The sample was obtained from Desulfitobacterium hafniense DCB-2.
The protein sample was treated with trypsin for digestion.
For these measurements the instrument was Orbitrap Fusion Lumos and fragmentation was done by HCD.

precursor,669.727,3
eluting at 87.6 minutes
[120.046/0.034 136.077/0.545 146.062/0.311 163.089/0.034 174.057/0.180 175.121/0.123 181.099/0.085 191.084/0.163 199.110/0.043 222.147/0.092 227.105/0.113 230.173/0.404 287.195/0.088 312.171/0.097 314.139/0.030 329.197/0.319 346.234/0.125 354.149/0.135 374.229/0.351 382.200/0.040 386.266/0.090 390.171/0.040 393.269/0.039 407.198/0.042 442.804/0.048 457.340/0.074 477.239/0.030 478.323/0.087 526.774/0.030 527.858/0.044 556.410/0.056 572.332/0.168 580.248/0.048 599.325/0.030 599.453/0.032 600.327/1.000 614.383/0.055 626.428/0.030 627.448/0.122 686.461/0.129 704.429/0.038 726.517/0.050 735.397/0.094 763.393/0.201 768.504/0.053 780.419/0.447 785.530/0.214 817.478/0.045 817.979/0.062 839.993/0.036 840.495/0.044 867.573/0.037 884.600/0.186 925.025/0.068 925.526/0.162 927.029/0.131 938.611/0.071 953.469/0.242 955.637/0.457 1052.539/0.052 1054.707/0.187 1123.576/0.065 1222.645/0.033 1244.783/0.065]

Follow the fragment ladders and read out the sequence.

Converting the precursor at m/z 669.727 (3+) to neutral mass gives 2006.159 Da.

y series, read from the C-terminus, beginning at water plus a proton (19.018):
y1 175.121: +156.103 = R
y3 329.197: +154.076 = a gap that fits G + P (order open)
y4 686.461: +357.264 = K(+229.16)
y5 785.530: +99.069 = V
y6 884.600: +99.070 = V
y7 955.637: +71.037 = A
y8 1054.707: +99.070 = V
y9 1244.783: +190.076 = W(+3.99)
From the final y ion to the full peptide (MH+): 762.38 = an open gap

b ladder (N-terminus first), start = proton (1.007):
b1 287.195: +286.188 = G with the terminal +229.16
b2 374.229: +87.034 = S
b4 600.327: +226.098 = a gap that fits E + P (order open)
b5 763.393: +163.066 = Y
b6 953.469: +190.076 = W(+3.99)
b7 1052.539: +99.070 = V
b8 1123.576: +71.037 = A
b9 1222.645: +99.069 = V

Partial sequence: [TMT6plex]-GS<226.098>YW[Trp->Kynurenin]VAVVK[TMT6plex]<154.076>R.

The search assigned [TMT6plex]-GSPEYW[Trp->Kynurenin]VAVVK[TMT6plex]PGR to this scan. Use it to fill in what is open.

PE weighs 226.095, for the gap of 226.098.
PG weighs 154.074, for the gap of 154.076.
Total: 2006.135 Da calculated, 2006.159 Da from the precursor.

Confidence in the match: 90%
Labelled peaks: y1 175.121, y3 329.197, y4 686.461, y5 785.530, y5++ 393.269, y6 884.600, y6++ 442.804, y7 955.637, y7++ 478.323, y8 1054.707, y8++ 527.858, y9 1244.783, y10++ 704.429, y12++ 817.478, b1 287.195, b2 374.229, b4 600.327, b5 763.393, b6 953.469, b7 1052.539, b8 1123.576, b9 1222.645, b11++ 839.993, y3-NH3 312.171, y5-NH3 768.504, y6-NH3 867.573, y7-NH3 938.611, y9-NH3++ 614.383, a2 346.234, a4 572.332, a5 735.397, internal PE-CO 199.110, internal PE 227.105, internal SPE 314.139, internal YW[Trp->Kynurenin] 354.149, internal PEY 390.171, internal VK[TMT6plex] 457.340, internal VVK[TMT6plex] 556.410, internal PEYW[Trp->Kynurenin] 580.248, internal AVVK[TMT6plex] 627.448, Imm-Y 136.077, tag ion 230.173, y12++ isotope 817.979, b11++ isotope 840.495